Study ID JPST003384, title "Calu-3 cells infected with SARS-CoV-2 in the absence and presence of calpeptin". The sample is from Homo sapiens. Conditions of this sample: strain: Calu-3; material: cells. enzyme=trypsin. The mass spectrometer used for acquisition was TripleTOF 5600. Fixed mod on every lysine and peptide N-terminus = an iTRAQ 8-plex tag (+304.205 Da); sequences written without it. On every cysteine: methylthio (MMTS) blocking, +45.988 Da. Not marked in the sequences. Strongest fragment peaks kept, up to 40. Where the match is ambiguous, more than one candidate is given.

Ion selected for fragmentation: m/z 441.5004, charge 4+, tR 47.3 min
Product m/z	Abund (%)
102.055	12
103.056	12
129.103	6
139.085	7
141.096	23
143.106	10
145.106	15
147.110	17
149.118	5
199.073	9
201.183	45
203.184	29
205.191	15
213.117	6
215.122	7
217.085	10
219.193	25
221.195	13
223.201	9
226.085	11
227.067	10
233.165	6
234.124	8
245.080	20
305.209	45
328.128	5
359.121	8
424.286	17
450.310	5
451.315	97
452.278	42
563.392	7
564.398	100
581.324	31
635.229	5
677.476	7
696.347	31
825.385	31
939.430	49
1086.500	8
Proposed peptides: {"FEDENFILK": "almost certain"}
Modifications: only the fixed ones; Molecular formula: C68[13C]14H127N17[15N]2O23; Calculated mass: 1761.9763 Da; Precursor error: -2.1 ppm; Bonds covered: 8 of 8; Measured neutral mass: 1761.972 Da
Matched peaks: 102.06 (Imm-E), 305.21 (tag ion), 424.29 (a1), 451.32 (y1), 452.28 (b1), 564.40 (y2), 581.32 (b2), 677.48 (y3), 696.35 (b3), 825.39 (b4), 939.43 (b5), 1086.50 (b6)